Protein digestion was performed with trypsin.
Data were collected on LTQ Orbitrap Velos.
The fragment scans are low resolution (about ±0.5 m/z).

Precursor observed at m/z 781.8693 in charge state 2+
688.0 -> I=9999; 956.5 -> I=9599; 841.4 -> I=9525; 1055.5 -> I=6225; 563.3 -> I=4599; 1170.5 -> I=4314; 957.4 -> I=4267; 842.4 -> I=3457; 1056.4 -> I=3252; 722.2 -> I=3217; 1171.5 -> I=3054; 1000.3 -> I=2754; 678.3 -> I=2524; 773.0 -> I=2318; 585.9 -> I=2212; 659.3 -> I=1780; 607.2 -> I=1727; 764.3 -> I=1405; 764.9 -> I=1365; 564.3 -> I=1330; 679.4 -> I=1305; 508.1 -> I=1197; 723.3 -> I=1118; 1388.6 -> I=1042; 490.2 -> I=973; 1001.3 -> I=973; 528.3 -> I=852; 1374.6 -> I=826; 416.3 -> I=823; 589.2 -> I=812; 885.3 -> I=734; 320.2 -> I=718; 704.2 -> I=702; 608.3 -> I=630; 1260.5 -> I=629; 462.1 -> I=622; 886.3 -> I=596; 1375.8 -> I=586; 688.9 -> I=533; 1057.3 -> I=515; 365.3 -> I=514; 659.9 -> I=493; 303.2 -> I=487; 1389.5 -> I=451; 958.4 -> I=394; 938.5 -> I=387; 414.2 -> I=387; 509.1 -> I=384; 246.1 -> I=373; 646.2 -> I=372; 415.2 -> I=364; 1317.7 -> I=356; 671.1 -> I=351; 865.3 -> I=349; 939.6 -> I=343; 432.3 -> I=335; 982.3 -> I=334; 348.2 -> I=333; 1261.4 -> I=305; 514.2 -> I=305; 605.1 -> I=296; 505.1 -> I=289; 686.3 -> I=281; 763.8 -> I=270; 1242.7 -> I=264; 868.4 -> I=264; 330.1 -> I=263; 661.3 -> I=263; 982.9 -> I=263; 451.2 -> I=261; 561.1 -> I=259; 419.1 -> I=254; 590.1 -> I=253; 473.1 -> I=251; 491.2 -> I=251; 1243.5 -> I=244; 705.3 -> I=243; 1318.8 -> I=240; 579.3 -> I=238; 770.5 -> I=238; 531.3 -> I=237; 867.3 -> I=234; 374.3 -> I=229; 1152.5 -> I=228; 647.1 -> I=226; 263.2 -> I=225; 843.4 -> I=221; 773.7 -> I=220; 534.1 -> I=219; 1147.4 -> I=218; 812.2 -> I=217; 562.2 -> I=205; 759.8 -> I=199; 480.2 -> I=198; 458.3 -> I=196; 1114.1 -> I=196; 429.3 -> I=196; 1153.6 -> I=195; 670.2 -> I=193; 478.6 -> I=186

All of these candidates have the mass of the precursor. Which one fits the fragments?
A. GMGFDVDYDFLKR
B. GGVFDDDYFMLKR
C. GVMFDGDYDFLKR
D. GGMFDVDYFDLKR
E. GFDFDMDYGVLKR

It's A: GMGFDVDYDFLKR. b and y ions with a match: 24 for A, 6 for B, 15 for C, 21 for D and 9 for E.

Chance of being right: 0.99
Fragment assignments:
y11++ 688.0
y7 956.5
y6 841.4
y8 1055.5
y4 563.3
y9 1170.5
y7 isotope 957.4
y6 isotope 842.4
y8 isotope 1056.4
b7 722.2
y9 isotope 1171.5
b9 1000.3
y5 678.3
precursor-H2O++ 773.0
y9++ 585.9
y10++ 659.3
b6 607.2
y4 isotope 564.3
y5 isotope 679.4
b5 508.1
b7 isotope 723.3
b12 1388.6
b5-H2O 490.2
b9 isotope 1001.3
y8++ 528.3
y11 1374.6
y3 416.3
b6-H2O 589.2
b8 885.3
b7-H2O 704.2
b6 isotope 608.3
b11 1260.5
y11 isotope 1375.8
y2 303.2
b12 isotope 1389.5
y7-H2O 938.5
b5 isotope 509.1
b3 246.1
y10 1317.7
b9-H2O 982.3
b11 isotope 1261.4
y5-NH3 661.3
b6-H2O isotope 590.1
b5-H2O isotope 491.2
b7-H2O isotope 705.3
y10 isotope 1318.8
b8-H2O 867.3
y9-H2O 1152.5
b10 1147.4